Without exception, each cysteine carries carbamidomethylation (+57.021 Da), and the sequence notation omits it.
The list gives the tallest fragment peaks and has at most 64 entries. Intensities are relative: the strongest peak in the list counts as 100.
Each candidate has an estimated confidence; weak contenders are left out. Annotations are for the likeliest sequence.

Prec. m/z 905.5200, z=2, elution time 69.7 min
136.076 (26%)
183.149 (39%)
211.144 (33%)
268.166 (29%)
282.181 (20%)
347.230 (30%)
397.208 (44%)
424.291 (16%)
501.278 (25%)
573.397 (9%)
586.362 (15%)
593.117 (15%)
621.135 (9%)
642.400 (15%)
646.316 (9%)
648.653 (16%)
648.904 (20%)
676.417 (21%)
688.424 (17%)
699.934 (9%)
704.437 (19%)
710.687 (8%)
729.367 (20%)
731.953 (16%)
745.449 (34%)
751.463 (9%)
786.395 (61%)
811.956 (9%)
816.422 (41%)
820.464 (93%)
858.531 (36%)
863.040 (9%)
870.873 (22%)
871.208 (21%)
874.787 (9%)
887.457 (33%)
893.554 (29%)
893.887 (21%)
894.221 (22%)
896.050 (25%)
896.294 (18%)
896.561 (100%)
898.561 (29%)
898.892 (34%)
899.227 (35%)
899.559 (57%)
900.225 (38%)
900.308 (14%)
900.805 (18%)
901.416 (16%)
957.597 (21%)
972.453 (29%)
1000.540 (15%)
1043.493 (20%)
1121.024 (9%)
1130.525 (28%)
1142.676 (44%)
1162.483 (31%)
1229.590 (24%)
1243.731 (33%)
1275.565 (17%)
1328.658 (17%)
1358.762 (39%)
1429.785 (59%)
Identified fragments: y3 (347.23), y5 (573.40), y6 (688.42), y7 (745.45), y8 (858.53), y9 (957.60), y11 (1142.68), y12 (1243.73), y13 (1358.76), y14 (1429.79), y16++ (820.46), b3 (268.17), y16-NH3++ (811.96), internal-PLA (282.18), internal-PLAD (397.21)
Sequence: GLPLADTGQVLGDLISLK, firm, 99%
Cleavages seen: 12 of 17; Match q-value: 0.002; From protein: Putative OxPP cycle protein OpcA (opcA, P73720); Position in protein: 378-395; Measured neutral mass: 1809.025 Da; Residues the ladder does not order: G1-L2, G8-Q9, S16-K18

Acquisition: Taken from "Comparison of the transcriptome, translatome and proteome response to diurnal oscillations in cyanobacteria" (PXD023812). Sample species: Synechocystis sp. PCC 6803 substr. GT-I. Conditions of this sample: strain: PCC 6803 substrain GT-I; material: cells; medium: BG-11; setting: turbidostat photobioreactor, artificial day-night light regime, 7% CO2. Peptides were generated by digestion with trypsin. Instrument: Q Exactive HF, HCD.